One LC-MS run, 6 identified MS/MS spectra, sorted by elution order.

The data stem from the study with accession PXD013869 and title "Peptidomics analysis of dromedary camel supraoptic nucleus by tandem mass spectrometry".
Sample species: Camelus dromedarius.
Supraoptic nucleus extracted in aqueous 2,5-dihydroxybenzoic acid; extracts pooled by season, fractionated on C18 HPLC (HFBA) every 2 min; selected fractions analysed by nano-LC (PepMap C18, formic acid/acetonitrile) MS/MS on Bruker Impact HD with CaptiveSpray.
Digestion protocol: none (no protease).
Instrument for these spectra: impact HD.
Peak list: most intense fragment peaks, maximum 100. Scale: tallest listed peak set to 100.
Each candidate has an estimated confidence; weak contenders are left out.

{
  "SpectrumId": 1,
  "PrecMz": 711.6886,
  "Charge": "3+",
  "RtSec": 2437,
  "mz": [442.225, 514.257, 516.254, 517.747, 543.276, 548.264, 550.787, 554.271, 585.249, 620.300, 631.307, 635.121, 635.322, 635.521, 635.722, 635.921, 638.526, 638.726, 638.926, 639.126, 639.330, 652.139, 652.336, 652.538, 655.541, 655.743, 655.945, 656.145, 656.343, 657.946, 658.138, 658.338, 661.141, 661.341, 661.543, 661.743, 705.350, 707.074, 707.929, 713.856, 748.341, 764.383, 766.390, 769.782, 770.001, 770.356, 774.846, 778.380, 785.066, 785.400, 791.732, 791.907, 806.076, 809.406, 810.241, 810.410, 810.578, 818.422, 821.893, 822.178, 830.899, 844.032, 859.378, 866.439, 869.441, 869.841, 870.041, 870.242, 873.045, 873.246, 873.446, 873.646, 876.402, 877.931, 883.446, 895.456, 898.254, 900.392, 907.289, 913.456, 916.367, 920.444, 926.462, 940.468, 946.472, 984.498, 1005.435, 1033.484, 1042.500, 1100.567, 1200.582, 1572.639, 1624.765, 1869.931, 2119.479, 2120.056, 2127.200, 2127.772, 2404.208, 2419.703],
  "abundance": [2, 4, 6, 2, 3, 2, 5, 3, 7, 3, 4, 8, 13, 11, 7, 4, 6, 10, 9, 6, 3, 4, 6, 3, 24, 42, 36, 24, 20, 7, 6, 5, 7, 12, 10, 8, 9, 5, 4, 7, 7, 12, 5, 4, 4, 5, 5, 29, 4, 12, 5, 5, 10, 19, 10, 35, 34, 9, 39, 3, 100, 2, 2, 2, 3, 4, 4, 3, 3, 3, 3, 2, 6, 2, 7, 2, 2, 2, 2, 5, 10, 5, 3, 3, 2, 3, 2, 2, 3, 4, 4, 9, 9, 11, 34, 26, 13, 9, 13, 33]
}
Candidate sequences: {"VAAHHPGDFTPSVHASLDKF": "fairly high"}
Intensity explained: 5% | Bonds covered: 6 of 19 | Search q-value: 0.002 | Order not shown by the fragments: V1-A3, P6-T10, P11-D18
Identified fragments:
- 1100.57: y10
- 550.79: y10(2+)
- 809.41: y15(2+)
- 877.93: y16(2+)
- 946.47: y17(2+)
- 631.31: y17(3+)
- 1033.48: b10
- 920.44: b18(2+)
- 984.50: b19(2+)
- 652.34: b7-H2O

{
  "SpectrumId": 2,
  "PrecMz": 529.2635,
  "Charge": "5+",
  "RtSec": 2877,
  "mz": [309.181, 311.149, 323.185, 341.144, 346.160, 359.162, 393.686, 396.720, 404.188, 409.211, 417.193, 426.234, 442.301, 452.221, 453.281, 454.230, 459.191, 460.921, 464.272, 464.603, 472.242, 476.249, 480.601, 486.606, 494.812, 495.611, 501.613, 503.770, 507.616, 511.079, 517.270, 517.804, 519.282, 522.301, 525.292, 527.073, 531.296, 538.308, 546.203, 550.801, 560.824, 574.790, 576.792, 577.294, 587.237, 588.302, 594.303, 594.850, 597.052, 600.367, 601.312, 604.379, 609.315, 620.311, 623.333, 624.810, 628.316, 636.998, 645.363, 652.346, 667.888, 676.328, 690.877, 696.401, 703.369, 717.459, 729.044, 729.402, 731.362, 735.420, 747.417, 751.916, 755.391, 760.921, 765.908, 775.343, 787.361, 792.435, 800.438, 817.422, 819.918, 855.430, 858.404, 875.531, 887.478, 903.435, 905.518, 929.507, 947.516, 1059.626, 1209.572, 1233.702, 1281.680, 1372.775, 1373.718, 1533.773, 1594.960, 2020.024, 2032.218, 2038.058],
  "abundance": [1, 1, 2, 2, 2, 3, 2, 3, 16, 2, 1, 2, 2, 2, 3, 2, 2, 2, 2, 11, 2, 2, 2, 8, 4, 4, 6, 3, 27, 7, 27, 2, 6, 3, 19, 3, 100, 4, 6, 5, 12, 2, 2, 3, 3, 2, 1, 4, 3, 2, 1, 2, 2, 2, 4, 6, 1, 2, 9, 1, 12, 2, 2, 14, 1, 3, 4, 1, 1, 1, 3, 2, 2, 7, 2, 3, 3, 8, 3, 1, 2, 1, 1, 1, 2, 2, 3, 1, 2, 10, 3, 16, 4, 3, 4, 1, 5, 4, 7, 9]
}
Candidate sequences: {"(+42.01)-SQAEFEKAAEEVKHLKTKPADDE": "fairly high"}
Intensity explained: 11% | Bonds covered: 13 of 22 | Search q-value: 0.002 | Order not shown by the fragments: S1-E4, H14-L15, T17-K18, P19-E23
Identified fragments:
- 546.20: y5
- 775.34: y7
- 903.44: y8
- 452.22: y8(2+)
- 577.29: y10(2+)
- 1281.68: y11
- 690.88: y12(2+)
- 460.92: y12(3+)
- 755.39: y13(2+)
- 819.92: y14(2+)
- 855.43: y15(2+)
- 594.30: y16(3+)
- 637.00: y17(3+)
- 2038.06: y18
- 729.04: y19(3+)
- 623.33: b16(3+)
- 2020.02: y18-H2O
- 587.24: b5-H2O

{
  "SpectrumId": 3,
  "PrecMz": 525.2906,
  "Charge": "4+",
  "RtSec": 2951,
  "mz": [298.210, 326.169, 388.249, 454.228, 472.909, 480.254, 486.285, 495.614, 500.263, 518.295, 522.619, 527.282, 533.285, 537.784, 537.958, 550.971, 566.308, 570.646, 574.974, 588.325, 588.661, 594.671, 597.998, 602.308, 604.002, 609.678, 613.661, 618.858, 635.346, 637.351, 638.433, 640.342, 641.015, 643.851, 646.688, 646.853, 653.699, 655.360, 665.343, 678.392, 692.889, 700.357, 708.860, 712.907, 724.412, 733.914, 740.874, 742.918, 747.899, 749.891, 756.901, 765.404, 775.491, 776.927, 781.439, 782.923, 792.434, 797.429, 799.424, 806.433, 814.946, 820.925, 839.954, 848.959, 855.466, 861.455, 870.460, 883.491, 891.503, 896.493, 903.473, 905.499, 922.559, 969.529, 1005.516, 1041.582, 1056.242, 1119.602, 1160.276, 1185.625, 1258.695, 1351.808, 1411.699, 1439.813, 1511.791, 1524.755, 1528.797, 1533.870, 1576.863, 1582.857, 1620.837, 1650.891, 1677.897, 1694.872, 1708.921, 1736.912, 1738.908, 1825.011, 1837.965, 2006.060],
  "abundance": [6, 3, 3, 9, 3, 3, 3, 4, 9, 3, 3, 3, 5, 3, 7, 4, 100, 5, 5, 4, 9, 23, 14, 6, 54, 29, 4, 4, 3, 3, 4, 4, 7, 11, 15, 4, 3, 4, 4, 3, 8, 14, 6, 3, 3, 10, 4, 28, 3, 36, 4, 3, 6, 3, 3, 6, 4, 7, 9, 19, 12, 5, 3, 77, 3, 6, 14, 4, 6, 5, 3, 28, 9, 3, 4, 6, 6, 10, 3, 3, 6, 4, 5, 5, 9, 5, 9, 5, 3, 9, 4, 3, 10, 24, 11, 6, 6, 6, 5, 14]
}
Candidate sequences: {"VVVLARHFGKEFTPDLQAA": "high"}
Intensity explained: 40% | Bonds covered: 9 of 18 | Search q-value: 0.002 | Order not shown by the fragments: L4-R6, G9-E11, F12-T13, P14-D15
Identified fragments:
- 298.21: b3
- 638.43: b6
- 775.49: b7
- 388.25: b7(2+)
- 922.56: b8
- 618.86: b11(2+)
- 742.92: b13(2+)
- 495.61: b13(3+)
- 848.96: b15(2+)
- 566.31: b15(3+)
- 905.50: b16(2+)
- 604.00: b16(3+)
- 969.53: b17(2+)
- 646.69: b17(3+)
- 733.91: b13-H2O(2+)
- 839.95: b15-H2O(2+)
- 896.49: b16-H2O(2+)
- 326.17: int. PDL
- 454.23: int. PDLQ

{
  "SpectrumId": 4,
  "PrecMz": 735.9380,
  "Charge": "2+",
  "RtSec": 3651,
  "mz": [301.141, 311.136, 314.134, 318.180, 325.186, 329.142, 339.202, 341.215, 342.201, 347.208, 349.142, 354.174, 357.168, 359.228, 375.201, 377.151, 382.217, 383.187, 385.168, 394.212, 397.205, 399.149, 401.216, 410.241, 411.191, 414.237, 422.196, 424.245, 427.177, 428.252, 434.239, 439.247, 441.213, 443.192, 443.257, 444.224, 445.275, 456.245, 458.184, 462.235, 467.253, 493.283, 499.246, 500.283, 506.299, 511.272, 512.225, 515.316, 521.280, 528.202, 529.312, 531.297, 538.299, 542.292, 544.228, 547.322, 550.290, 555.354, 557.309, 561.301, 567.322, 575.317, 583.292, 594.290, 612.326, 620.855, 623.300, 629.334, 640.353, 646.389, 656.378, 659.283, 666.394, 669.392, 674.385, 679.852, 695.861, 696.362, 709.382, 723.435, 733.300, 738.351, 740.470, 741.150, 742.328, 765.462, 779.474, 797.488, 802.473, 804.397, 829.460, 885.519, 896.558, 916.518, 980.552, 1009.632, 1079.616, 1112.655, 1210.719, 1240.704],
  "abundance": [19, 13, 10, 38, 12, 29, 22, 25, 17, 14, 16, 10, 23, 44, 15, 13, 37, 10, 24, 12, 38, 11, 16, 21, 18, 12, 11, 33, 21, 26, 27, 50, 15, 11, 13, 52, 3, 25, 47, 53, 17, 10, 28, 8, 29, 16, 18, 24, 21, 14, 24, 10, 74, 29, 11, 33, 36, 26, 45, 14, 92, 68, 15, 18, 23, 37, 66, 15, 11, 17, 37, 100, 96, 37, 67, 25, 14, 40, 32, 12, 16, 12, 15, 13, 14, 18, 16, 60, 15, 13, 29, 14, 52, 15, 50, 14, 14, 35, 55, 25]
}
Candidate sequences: {"FLGGSIVKGGPVQVL": "high"}
Intensity explained: 34% | Bonds covered: 10 of 14 | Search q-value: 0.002 | Order not shown by the fragments: F1-L2, P11-V12, V14-L15
Identified fragments:
- 359.23: y3
- 555.35: y5
- 669.39: y7
- 797.49: y8
- 896.56: y9
- 1009.63: y10
- 1210.72: y13
- 318.18: b3
- 375.20: b4
- 462.24: b5
- 575.32: b6
- 674.39: b7
- 802.47: b8
- 916.52: b10
- 1112.66: b12
- 1240.70: b13
- 620.86: b13(2+)
- 341.22: y3-H2O
- 342.20: y3-NH3
- 444.22: b5-H2O
- 557.31: b6-H2O
- 656.38: b7-H2O
- 347.21: a4
- 434.24: a5
- 547.32: a6
- 646.39: a7
- 325.19: int. PVQ

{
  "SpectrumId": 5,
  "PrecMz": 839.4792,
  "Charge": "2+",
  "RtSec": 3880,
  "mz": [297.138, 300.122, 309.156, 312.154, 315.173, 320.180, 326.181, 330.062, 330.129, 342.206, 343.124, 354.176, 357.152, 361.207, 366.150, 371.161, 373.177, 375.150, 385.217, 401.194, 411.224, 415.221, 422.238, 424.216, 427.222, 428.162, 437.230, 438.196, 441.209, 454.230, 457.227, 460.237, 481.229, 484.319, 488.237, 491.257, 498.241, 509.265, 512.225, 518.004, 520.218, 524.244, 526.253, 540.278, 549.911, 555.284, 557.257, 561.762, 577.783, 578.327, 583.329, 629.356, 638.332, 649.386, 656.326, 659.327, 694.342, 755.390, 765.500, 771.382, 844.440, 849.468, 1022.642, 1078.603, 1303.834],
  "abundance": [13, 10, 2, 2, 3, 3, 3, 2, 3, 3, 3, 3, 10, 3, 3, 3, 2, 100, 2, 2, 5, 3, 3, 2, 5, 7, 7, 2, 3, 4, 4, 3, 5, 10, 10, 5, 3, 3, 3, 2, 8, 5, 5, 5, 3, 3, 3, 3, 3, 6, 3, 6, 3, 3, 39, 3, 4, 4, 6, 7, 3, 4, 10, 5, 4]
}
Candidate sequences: {"TRLLPALASVPALPSDG": "fairly high"}
Intensity explained: 47% | Bonds covered: 6 of 16 | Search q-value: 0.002 | Order not shown by the fragments: T1-L4, P5-L7, A8-S9, P11-A12, P14-G17
Identified fragments:
- 375.15: y4
- 488.24: y5
- 656.33: y7
- 755.39: y8
- 484.32: b4
- 765.50: b7
- 1022.64: b10
- 1303.83: b13
- 300.12: int. PSD

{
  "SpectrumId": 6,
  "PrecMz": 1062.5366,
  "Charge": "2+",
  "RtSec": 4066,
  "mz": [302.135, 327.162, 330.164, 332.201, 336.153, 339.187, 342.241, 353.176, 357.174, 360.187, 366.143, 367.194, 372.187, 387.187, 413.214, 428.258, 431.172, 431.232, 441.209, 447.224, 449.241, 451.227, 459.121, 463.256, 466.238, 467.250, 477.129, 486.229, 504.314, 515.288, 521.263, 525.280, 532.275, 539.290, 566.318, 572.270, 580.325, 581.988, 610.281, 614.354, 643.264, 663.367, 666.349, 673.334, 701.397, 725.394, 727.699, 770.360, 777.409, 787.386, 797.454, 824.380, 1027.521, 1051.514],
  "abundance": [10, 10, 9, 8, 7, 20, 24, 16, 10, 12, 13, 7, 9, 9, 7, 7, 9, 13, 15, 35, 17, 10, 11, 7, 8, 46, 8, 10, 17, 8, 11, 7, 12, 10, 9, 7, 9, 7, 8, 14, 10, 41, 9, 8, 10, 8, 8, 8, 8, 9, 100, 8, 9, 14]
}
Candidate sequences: {"FALDPDKPTNFTNPVYATL": "fairly high"}
Intensity explained: 29% | Bonds covered: 7 of 18 | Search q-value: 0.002 | Order not shown by the fragments: F1-L3, P5-K7, P8-T12, Y16-L19
Identified fragments:
- 467.25: y4
- 566.32: y5
- 663.37: y6
- 777.41: y7
- 332.20: b3
- 447.22: b4
- 787.39: b7
- 449.24: y4-H2O
- 770.36: b7-NH3
- 336.15: int. YAT
- 431.23: int. PVYA
- 532.28: int. PVYAT